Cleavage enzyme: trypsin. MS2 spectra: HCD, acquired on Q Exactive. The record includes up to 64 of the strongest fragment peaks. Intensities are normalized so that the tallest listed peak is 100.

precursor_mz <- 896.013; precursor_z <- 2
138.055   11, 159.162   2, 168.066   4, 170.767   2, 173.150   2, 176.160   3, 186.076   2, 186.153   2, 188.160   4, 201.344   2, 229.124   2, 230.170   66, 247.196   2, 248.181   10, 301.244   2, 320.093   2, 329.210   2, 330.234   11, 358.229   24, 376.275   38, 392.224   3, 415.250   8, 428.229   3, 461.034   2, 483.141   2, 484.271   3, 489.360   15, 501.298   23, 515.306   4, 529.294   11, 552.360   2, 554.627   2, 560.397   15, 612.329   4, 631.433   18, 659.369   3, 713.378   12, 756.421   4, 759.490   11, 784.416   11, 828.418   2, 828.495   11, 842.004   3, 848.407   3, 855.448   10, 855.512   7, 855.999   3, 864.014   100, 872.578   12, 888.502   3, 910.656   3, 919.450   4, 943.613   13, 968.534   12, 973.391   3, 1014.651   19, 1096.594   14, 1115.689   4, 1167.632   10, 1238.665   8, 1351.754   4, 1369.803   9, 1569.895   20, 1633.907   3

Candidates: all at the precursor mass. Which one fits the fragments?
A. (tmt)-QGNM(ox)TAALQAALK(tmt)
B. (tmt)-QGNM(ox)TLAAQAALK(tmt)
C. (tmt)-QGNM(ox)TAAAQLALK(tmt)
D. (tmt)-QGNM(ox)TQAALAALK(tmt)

Option A. Matched fragment ions of the b and y series: 14 for A, 10 for B, 12 for C and 9 for D.

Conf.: almost certain
Marked peaks: 864.014 = p-CH4SO++, 230.170 = intact tag, 376.275 = y1, 358.229 = b1, 501.298 = a3, 1014.651 = y8, 631.433 = y4, 560.397 = y3, 489.360 = y2, 1096.594 = b9-CH4SO, 943.613 = y7, 872.578 = y6, 968.534 = b8-CH4SO, 713.378 = b5-CH4SO, 330.234 = a1, 529.294 = b3, 759.490 = y5, 784.416 = b6-CH4SO, 855.448 = b7-CH4SO, 1167.632 = b10-CH4SO, 1369.803 = y12-CH4SO, 415.250 = b2, 1238.665 = b11-CH4SO, 919.450 = b7, 612.329 = b4-CH4SO, 1115.689 = y9, 1351.754 = b12-CH4SO, 848.407 = b6